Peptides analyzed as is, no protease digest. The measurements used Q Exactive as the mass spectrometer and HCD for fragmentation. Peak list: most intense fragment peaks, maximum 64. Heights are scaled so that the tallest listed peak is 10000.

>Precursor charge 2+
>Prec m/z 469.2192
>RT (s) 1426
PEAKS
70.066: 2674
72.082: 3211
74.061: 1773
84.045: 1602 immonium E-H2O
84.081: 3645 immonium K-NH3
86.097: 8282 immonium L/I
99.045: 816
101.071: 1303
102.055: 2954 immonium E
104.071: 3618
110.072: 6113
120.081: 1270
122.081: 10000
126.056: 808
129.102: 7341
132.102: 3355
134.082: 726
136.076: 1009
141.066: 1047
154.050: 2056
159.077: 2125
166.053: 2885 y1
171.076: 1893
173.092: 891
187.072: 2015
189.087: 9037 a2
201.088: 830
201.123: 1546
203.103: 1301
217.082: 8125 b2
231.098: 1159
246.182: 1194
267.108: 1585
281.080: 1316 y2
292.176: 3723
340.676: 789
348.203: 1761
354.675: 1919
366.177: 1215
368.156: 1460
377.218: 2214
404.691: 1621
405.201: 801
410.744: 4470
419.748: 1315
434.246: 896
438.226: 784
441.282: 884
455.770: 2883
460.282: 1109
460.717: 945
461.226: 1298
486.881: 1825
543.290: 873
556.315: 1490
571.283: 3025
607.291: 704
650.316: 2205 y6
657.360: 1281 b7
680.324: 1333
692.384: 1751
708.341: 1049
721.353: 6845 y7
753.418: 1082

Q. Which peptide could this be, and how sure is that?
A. SEAGKALDM[Oxidation] (confidence 99%)

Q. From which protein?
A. Protein phosphatase 1G (PPM1G, O15355), residues 354 to 362.

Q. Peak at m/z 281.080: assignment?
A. m/z 281.080 is labelled y2, which refers to the last 2 residues (DM), charge 1+.

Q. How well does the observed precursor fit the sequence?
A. m/z calculated: 469.2184. Resulting error: +1.7 ppm.